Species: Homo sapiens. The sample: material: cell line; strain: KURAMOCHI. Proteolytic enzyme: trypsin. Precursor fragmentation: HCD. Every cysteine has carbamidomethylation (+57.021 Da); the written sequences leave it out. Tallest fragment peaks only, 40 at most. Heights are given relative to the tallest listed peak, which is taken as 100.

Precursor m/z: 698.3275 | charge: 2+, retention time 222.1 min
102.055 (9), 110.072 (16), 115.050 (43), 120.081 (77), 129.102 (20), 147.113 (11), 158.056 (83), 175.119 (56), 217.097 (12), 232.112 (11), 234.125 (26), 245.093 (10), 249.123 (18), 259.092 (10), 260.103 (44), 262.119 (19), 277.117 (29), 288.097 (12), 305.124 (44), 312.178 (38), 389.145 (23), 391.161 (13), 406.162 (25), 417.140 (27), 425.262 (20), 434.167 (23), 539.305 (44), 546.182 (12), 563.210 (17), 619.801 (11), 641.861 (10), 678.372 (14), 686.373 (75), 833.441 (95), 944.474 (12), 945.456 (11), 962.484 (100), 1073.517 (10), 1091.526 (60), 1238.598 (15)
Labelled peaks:
y(1) 175.119
y(2) 312.178
y(3) 425.262
y(4) 539.305
y(5) 686.373
y(6) 833.441
y(7) 962.484
y(8) 1091.526
y(9) 1238.598
y(9)^2 619.801
b(1) 158.056
b(2) 305.124
b(3) 434.167
b(4) 563.210
y(7)-H2O 944.474
y(7)-NH3 945.456
y(8)-H2O 1073.517
b(2)-NH3 288.097
b(3)-NH3 417.140
b(4)-NH3 546.182
FN-CO internal 234.125
FE-CO internal 249.123
EE internal 259.092
FN internal 262.119
FE internal 277.117
FEE internal 406.162
immonium E 102.055
immonium H 110.072
immonium F 120.081
Candidate: (+43.01)-NFEEFFNLHR
Assignment confidence: almost certain
Mods: carbamylation on the N-terminus; Molecular formula: C64H86N18O18; Mass error: +2.6 ppm; Intensity explained: 83%; Bonds covered: 9 of 9; Source protein: Interferon-induced GTP-binding protein Mx1 (MX1, P20591); Position in protein: 491-500; Organism: Homo sapiens; Neutral mass: 1394.640 Da